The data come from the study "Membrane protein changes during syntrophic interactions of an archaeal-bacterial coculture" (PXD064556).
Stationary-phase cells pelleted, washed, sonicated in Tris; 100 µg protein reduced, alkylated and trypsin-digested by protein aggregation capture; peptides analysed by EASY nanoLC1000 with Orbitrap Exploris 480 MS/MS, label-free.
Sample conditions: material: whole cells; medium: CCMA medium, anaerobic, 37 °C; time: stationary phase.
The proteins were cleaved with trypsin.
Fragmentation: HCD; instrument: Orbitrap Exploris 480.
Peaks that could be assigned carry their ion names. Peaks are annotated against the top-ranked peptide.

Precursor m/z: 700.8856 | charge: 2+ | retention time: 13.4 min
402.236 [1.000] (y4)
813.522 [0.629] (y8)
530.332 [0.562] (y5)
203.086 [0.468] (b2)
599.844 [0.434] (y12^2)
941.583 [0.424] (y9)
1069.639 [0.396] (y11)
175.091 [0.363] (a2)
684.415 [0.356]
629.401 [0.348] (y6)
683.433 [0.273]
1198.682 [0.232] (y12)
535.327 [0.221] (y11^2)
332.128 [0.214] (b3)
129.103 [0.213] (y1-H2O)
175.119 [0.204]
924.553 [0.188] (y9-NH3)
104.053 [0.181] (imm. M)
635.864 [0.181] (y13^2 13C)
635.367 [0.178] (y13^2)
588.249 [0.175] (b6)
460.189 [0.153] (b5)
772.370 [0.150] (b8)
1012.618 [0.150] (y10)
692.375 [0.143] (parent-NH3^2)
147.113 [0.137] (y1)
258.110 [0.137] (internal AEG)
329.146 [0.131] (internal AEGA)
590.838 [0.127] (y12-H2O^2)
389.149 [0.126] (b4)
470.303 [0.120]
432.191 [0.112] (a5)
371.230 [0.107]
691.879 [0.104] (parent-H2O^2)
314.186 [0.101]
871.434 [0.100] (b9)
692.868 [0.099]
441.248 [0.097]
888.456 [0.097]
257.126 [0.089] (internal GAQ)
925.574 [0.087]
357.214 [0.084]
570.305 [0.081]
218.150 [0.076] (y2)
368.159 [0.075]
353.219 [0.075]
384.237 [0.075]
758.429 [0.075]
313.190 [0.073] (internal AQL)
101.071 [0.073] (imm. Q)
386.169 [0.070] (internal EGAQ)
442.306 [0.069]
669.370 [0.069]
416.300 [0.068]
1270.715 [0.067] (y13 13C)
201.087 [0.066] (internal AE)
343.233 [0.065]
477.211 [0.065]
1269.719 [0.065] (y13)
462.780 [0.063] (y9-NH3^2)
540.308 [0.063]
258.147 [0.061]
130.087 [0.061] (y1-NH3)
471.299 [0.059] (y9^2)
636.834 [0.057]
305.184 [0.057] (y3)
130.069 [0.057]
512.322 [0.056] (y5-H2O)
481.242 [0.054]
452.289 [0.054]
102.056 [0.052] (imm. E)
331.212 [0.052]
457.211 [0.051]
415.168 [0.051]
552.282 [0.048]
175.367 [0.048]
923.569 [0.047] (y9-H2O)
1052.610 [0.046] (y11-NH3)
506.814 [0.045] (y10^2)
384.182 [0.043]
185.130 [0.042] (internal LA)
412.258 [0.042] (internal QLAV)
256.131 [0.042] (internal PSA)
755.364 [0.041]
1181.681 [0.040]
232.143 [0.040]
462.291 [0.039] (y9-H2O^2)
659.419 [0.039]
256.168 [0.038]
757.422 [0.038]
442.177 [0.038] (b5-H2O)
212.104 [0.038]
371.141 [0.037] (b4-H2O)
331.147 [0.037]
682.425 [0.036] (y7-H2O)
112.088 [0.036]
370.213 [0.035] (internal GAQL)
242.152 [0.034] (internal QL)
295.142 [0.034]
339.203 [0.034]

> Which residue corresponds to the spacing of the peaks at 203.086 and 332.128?
A gap of 129.042 fits glutamate (E), residue mass 129.043.

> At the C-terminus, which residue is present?
Lysine, i.e. K.

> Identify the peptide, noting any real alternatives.
MAEGAQLAVKPSAK, probability 0.99

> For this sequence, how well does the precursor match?
That is an error of +5.2 ppm, since the calculated m/z is 700.8819.

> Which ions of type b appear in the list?
b2, b3, b4, b5, b6, b8 and b9.

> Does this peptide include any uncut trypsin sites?
There are none.

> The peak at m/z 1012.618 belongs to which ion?
The ion y10 gives the peak at m/z 1012.618; it corresponds to the last 10 residues (AQLAVKPSAK), charge 1+.